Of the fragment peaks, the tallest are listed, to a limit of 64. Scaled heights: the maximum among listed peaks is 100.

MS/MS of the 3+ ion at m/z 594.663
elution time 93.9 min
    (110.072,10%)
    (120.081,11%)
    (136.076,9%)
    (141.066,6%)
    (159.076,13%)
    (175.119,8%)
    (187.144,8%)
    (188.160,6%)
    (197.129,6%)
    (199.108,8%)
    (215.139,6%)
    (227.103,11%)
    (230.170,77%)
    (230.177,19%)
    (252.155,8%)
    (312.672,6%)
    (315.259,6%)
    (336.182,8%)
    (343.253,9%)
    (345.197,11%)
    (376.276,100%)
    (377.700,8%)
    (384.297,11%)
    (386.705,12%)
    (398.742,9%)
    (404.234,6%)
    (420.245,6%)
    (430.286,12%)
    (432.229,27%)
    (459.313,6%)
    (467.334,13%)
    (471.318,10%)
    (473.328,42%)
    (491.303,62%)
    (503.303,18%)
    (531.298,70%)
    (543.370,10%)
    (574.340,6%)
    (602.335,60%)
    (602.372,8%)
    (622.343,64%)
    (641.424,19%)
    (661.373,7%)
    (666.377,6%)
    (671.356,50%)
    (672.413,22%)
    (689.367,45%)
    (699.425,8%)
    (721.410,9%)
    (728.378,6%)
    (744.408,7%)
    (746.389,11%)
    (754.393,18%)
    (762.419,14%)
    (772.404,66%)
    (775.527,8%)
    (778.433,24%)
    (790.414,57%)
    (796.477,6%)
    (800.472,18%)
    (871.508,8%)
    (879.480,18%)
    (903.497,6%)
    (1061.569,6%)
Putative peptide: (+229.16)-DSVASTITGVMDK(+229.16) (firm)
Modified residues: a TMT 6/10/11-plex tag on the N-terminus and a TMT 6/10/11-plex tag on K13; Chemical formula: C70[13C]8H134N16[15N]2O26S; Theoretical neutral mass: 1780.9646 Da; Cleavages seen: 12 of 12; Observed mass: 1780.967 Da
Ion assignments: 141.066 -> internal AS-H2O; 159.076 -> internal AS; 187.144 -> internal TI-CO; 197.129 -> internal TI-H2O; 215.139 -> internal TI; 230.170 -> whole tag; 345.197 -> b1+; 376.276 -> y1+; 404.234 -> a2+; 432.229 -> b2+; 491.303 -> y2+; 503.303 -> a3+; 531.298 -> b3+; 574.340 -> a4+; 602.335 -> b4+; 622.343 -> y3+; 661.373 -> a5+; 671.356 -> b5-H2O+; 689.367 -> b5+; 721.410 -> y4+; 762.419 -> a6+; 772.404 -> b6-H2O+; 778.433 -> y5+; 790.414 -> b6+; 879.480 -> y6+; 903.497 -> b7+; 1061.569 -> b9+
Probable second peptide in the scan: (+229.16)-LSLEQALPPEPK(+229.16), 3+, precursor 594.03. Ions: 430.286 -> b2+; 473.328 -> y2+; 543.370 -> b3+; 602.372 -> y3+; 672.413 -> b4+; 699.425 -> y4+; 796.477 -> y5+; 800.472 -> b5+; 871.508 -> b6+

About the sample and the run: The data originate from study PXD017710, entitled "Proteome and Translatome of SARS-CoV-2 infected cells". Material from Homo sapiens was analysed. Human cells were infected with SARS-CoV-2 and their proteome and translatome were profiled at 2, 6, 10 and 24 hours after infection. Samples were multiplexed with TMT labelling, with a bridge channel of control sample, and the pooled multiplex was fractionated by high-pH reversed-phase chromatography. The sample was digested using trypsin. The spectra come from Q Exactive HF, and fragmentation was by HCD.